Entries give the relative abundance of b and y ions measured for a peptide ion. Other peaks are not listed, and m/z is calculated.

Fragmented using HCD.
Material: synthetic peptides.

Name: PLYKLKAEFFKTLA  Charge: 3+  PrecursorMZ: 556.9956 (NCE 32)
203.1390	630 y2
211.1441	1000 b2
304.1867	120 y3
372.2444	310 b6^2+
374.2074	210 b3
407.7629	150 b7^2+
432.2816	260 y4
472.2842	150 b8^2+
502.3024	170 b4
545.8184	150 b9^2+
579.3501	260 y5
584.3422	100 y10^2+
615.3865	180 b5
619.3526	270 b10^2+
648.3897	380 y11^2+
683.4001	460 b11^2+
726.4185	200 y6
729.9214	900 y12^2+
733.9240	380 b12^2+
743.4814	60 b6
786.4634	510 y13^2+
814.5186	60 b7
855.4611	120 y7
926.4982	210 y8
943.5612	80 b8
1054.5931	130 y9
1167.6772	140 y10
1237.6980	110 b10

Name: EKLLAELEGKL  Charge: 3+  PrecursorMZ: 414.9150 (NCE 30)
132.1019	110 y1
258.1448	300 b2
260.1969	280 y2
280.1761	200 y5^2+
317.2183	960 y3
371.2289	680 b3
446.2609	1000 y4
484.3130	990 b4
555.3501	970 b5
559.3450	740 y5
684.3926	860 b6
688.3876	150 y6

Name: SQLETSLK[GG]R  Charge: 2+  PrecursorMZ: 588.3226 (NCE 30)
175.1190	120 y1
216.0979	1000 b2
329.1819	210 b3
417.2568	90 y2
458.2245	50 b4
480.7773	60 y7^2+
530.3409	80 y3
559.2722	50 b5
617.3729	300 y4
718.4206	760 y5
847.4632	820 y6
960.5472	970 y7

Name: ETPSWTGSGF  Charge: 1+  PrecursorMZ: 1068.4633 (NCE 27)
223.1077	30 y2
231.0975	20 b2
310.1397	80 y3
367.1612	40 y4
415.1823	40 b4
468.2089	210 y5
601.2617	100 b5
654.2882	210 y6
702.3093	100 b6
741.3203	80 y7
759.3308	40 b7
838.3730	1000 y8
846.3629	60 b8
903.3843	40 b9
939.4207	20 y9

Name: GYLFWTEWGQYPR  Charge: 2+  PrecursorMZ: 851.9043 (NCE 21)
175.1190	30 y1
221.0921	150 b2
272.1717	550 y2
334.1761	620 b3
435.2350	350 y3
481.2445	330 b4
563.2936	150 y4
611.7856	110 y9^2+
620.3151	630 y5
667.3239	370 b5
685.3198	310 y10^2+
741.8619	170 y11^2+
768.3715	170 b6
806.3944	590 y6
897.4141	200 b7
935.4370	460 y7
1036.4846	1000 y8
1083.4934	190 b8
1140.5149	60 b9
1222.5640	750 y9
1268.5735	130 b10
1369.6324	240 y10
1431.6368	150 b11